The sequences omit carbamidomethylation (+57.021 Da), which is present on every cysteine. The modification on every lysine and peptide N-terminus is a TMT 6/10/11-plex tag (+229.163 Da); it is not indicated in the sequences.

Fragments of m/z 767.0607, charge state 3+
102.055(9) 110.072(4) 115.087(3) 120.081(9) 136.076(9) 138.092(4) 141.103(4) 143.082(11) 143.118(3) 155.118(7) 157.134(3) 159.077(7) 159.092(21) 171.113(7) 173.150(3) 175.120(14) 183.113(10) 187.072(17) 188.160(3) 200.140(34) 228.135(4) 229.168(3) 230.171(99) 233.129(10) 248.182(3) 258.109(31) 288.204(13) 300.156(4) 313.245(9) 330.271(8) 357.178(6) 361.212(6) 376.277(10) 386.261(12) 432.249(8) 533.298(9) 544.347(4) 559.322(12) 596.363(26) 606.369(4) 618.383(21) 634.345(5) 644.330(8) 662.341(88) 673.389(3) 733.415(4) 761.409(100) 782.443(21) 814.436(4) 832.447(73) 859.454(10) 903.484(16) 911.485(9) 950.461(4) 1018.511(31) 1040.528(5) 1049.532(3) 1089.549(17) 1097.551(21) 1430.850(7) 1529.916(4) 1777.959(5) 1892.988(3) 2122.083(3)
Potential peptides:
1. MATEVAADALGEEWKGY 0.99
Modified residues: only the fixed ones | Chemical formula: C97[13C]8H161N21[15N]2O32S | Calculated monoisotopic mass: 2298.1608 Da | Error: -0.2 ppm | Protein's organism: Homo sapiens
Peaks accounted for:
- E immonium, 102.055
- internal AA-CO, 115.087
- Y immonium, 136.076
- internal AA, 143.082
- internal VA-CO, 143.118
- internal AD-CO, 159.077
- W immonium, 159.092
- internal VA, 171.113
- internal AD, 187.072
- whole tag, 230.171
- internal AAD, 258.109
- internal EVA, 300.156
- internal VAAD, 357.178
- b1, 361.212
- b2, 432.249
- b3, 533.298
- internal WK, 544.347
- y3, 596.363
- a4, 634.345
- b4-H2O, 644.330
- b4, 662.341
- internal EWK, 673.389
- a5, 733.415
- b5, 761.409
- y4, 782.443
- b6-H2O, 814.436
- b6, 832.447
- b7, 903.484
- y5, 911.485
- b8, 1018.511
- y6, 1040.528
- b9, 1089.549
- y7, 1097.551

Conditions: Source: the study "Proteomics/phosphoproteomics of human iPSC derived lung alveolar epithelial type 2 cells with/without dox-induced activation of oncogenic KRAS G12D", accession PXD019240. The sample under study is from Homo sapiens. Conditions of this sample: strain: iPSC line with NKX2-1 GFP and SFTPC tdTomato reporters; material: iPSC-derived alveolar epithelial type 2 cells; genotype: doxycycline-inducible KRAS G12D in AAVS1; extract: whole proteome; tmt mix: doxycycline vs vehicle. Digestion was done with trypsin. The data come from Q Exactive HF-X. Fragments with a clear isotope pattern were recalculated as singly charged ions.